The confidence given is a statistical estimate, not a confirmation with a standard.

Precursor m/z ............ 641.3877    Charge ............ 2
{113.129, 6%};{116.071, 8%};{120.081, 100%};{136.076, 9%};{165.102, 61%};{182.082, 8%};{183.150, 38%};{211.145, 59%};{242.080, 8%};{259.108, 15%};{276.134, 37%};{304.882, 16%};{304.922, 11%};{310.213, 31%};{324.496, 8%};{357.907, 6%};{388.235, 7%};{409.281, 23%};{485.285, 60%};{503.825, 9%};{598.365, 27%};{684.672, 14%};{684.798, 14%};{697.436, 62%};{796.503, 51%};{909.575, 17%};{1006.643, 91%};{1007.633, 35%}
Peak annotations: 120.081 immonium F, 1006.643 y10, 697.436 y7, 485.285 y5, 211.145 internal PL, 796.503 y8, 183.150 internal PL-CO, 276.134 b2, 310.213 internal PLV, 598.365 y6, 409.281 internal PLVV, 909.575 y9, 259.108 b2-NH3, 503.825 y10^2, 388.235 y4
Potential peptides:
* FQPLVVIPGVGR (confidence 99%)
Mods: none | Chemical formula: C61H100N16O14 | Calculated mass: 1280.7605 Da | Mass error: +0.3 ppm | Measured neutral mass: 1280.761 Da | Order not fixed by the main ion series: F1-Q2, G9-R12

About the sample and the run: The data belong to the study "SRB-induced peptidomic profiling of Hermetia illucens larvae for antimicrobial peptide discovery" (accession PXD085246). Organism(s): Hermetia illucens. The sample: material: whole larvae; time: fifth-instar larvae, 24 h after challenge; treatment: untreated control; extract: 8 M urea lysate, ultrafiltration filtrate (peptides). Measurement was carried out with no protease digestion. Spectra were recorded on Q Exactive HF-X using HCD fragmentation.